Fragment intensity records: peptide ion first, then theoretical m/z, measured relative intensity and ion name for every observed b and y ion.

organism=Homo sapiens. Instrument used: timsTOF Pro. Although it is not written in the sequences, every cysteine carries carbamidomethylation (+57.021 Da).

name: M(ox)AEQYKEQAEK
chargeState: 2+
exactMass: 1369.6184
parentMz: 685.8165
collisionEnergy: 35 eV
mz_values: [475.251,476.181,604.294,639.244,732.389,895.452,1152.553]
intensity_values: [41.7,77.8,80.6,62.1,63.9,100.0,51.9]
label: ["y4+","b4+","y5+","b5+","y6+","y7+","y9+"]

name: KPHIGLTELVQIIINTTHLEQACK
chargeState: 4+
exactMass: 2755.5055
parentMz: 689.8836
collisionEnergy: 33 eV
mz_values: [307.143,378.181,544.827,601.285,657.827,714.369,770.911,834.941,876.494,884.475,885.425,989.578,1088.646,1201.563,1216.705]
intensity_values: [55.5,37.7,81.5,100.0,69.2,50.0,39.7,78.1,59.6,70.6,7.5,56.8,68.5,61.6,56.8]
label: ["y2+","y3+","b10++","y10++","y11++","y12++","y13++","y14++","b8+","y15++","y7+","b9+","b10+","y10+","b11+"]

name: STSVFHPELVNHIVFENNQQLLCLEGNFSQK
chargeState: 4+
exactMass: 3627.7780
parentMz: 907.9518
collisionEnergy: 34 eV
mz_values: [362.203,509.272,541.750,598.292,623.315,654.834,659.315,680.336,731.378,780.912,809.379,922.463,975.989,1033.010,1082.494,1084.526,1097.040,1161.069,1195.578,1211.605,1308.662]
intensity_values: [72.9,60.9,7.5,94.7,15.0,62.4,46.6,100.0,80.5,69.2,63.9,45.9,71.4,57.1,31.6,90.2,85.7,73.7,29.3,79.0,62.4]
label: ["y3+","y4+","y9++","y10++","y5+","y11++","b6+","y6+","b13++","b14++","y7+","y8+","b17++","b18++","y9+","y18++","b19++","b20++","y10+","b11+","y11+"]

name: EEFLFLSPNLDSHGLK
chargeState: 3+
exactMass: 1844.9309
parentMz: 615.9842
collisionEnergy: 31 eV
mz_values: [406.161,490.762,534.278,590.820,656.336,666.313,769.420,779.397,883.463,963.482,980.516,1067.548,1180.632]
intensity_values: [47.6,55.1,100.0,16.3,34.0,6.8,65.3,34.7,75.5,61.2,70.1,66.7,46.9]
label: ["b3+","y9++","y10++","y11++","y6+","b5+","y7+","b6+","y8+","b8+","y9+","y10+","y11+"]

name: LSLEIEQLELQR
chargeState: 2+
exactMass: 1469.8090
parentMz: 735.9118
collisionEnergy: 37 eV
mz_values: [303.178,314.207,416.262,443.250,545.304,556.334,658.388,685.377,786.447,813.435,915.489,926.519,1028.573,1055.562,1157.616,1168.646,1270.700,1357.732]
intensity_values: [34.4,29.0,46.4,37.2,43.8,17.3,50.1,26.8,42.3,21.8,100.0,29.0,59.6,16.7,27.8,17.7,19.9,25.6]
label: ["y2+","b3+","y3+","b4+","y4+","b5+","y5+","b6+","y6+","b7+","y7+","b8+","y8+","b9+","y9+","b10+","y10+","y11+"]

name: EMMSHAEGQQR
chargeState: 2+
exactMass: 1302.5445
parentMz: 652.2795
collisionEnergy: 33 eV
mz_values: [392.131,488.258,616.222,688.337,816.302,825.396,873.323,912.428,1043.469]
intensity_values: [57.7,100.0,83.9,73.1,64.5,39.6,62.4,83.2,55.7]
label: ["b3+","y4+","b5+","y6+","b7+","y7+","b8+","y8+","y9+"]

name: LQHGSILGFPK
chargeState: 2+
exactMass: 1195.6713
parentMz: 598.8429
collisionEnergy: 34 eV
mz_values: [561.340,636.346,674.424,761.456,806.452,818.477,953.520,955.536]
intensity_values: [13.6,63.6,82.7,83.6,61.8,100.0,86.4,76.4]
label: ["y5+","b6+","y6+","y7+","b8+","y8+","b9+","y9+"]

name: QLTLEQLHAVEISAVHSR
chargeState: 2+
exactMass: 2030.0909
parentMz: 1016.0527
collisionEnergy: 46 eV
mz_values: [498.278,585.324,656.347,713.383,769.432,826.467,898.474,963.526,997.543,1034.563,1068.580,1318.723]
intensity_values: [71.1,74.5,80.0,25.6,75.5,100.0,67.8,62.2,62.2,66.7,62.2,41.1]
label: ["y4+","b5+","y6+","b6+","y7+","b7+","y8+","b8+","y9+","b9+","y10+","y12+"]

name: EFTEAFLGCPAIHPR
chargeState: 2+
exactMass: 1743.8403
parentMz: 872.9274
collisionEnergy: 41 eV
mz_values: [272.172,378.166,409.231,507.209,522.315,578.246,593.352,690.405,725.314,838.398,850.435,907.457,1020.541,1167.609,1238.646,1336.624,1367.689,1473.683]
intensity_values: [100.0,45.9,30.1,39.3,44.4,12.8,39.8,25.5,41.3,11.7,23.5,74.0,26.0,29.6,26.5,27.5,41.3,13.3]
label: ["y2+","b3+","y3+","b4+","y4+","b5+","y5+","y6+","b6+","b7+","y7+","y8+","y9+","y10+","y11+","b12+","y12+","b13+"]